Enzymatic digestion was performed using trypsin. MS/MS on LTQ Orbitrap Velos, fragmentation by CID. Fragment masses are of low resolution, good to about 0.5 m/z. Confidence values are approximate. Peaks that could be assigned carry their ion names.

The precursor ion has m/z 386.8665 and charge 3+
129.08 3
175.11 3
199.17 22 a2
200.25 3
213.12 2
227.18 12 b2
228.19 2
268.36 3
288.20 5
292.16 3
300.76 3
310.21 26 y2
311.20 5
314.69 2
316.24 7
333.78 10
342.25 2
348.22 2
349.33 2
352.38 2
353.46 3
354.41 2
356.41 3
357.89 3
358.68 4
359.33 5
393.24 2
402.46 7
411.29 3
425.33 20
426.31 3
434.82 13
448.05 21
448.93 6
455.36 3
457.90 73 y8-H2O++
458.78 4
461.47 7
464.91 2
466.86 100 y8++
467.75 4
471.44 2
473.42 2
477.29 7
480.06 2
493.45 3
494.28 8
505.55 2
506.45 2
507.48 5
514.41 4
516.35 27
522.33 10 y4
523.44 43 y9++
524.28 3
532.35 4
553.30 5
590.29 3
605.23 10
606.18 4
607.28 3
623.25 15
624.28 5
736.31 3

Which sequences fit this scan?
IIESGHPDYK
Probability correct: 0.99

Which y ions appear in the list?
y2, y4, y8 and y9.